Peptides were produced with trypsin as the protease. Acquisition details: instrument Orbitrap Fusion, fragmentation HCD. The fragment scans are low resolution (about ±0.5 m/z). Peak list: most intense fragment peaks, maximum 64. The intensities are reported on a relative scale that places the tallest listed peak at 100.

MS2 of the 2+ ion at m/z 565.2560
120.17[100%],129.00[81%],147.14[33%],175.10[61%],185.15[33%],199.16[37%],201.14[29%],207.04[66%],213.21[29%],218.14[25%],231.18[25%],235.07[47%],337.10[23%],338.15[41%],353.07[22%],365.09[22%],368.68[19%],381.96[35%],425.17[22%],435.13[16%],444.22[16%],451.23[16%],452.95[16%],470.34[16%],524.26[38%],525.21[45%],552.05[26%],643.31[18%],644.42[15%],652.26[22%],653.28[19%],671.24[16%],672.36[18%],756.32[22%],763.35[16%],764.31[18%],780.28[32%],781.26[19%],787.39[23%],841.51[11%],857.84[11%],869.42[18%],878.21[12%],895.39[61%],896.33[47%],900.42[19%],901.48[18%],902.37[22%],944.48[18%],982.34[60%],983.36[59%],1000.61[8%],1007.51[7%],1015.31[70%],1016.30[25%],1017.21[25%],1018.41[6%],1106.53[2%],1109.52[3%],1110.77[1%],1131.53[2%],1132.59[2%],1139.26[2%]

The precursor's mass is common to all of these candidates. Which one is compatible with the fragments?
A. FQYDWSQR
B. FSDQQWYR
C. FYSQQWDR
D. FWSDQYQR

(B)

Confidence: firm, 99%
Peak annotations: {"y1": 175.10, "a2": 207.04, "b2": 235.07, "y2": 338.15, "y3": 524.26, "y4": 652.26, "y5-NH3": 763.35, "a6": 764.31, "y5": 780.28, "y5 M+1": 781.26, "y6": 895.39, "y7": 982.34}